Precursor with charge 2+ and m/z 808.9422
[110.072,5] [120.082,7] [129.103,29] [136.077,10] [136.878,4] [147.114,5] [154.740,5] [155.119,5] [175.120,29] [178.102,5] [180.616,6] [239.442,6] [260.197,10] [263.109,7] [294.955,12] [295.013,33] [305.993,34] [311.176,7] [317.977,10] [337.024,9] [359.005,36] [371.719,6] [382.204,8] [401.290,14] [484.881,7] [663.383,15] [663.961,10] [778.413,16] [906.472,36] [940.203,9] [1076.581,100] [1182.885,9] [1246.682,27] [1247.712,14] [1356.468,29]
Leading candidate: (ac)-ISQGLGLQDFDLIR
Match confidence: 0.99
Lower-ranked matches: none close
Modifications: acetylation on the N-terminus | Elemental formula: C72H117N19O23 | Precursor mass error: +8.0 ppm | Intensity explained: 42% | Protein match: Protein kinase C zeta type (PRKCZ, Q05513) | Protein positions: 243-256 | Protein's organism: Homo sapiens | Order not fixed by the main ion series: I1-Q3, G4-L5, G6-L7, F10-D11
Peak identities: F immonium 120.082, y1 175.120, y3 401.290, y5 663.383, y6 778.413, y7 906.472, y9 1076.581, y11 1246.682

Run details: Derived from Homo sapiens. The peptides result from digestion with trypsin. Fragment ions were generated by HCD.